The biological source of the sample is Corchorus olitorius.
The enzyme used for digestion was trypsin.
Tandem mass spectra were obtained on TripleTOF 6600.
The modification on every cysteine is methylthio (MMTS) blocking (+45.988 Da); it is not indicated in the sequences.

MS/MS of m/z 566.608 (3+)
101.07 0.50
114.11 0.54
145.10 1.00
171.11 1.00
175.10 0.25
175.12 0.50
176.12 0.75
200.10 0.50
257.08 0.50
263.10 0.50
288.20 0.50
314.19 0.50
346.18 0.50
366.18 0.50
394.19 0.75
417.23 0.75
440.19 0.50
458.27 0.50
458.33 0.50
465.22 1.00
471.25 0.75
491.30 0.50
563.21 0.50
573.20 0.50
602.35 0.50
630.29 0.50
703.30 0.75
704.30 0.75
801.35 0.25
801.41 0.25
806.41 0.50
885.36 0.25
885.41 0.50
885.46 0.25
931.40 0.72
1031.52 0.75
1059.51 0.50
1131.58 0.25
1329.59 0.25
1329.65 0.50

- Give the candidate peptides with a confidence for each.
  VATPAQAQEVHCELR
Certainty: near certain

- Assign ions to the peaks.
  101.07: immonium Q; 171.11: b2; 175.12: y1; 288.20: y2; 366.18: int. EVH; 417.23: y3; 703.30: y5; 931.40: y7; 1059.51: y8; 1329.59: y11

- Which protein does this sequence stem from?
  Triosephosphate isomerase (COLO4_18514, A0A1R3J8Y9), residues 176 to 190.

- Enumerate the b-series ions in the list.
  b2.

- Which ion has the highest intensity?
  You are looking at b2 at m/z 171.11, which corresponds to the first 2 residues (VA), charge 1+.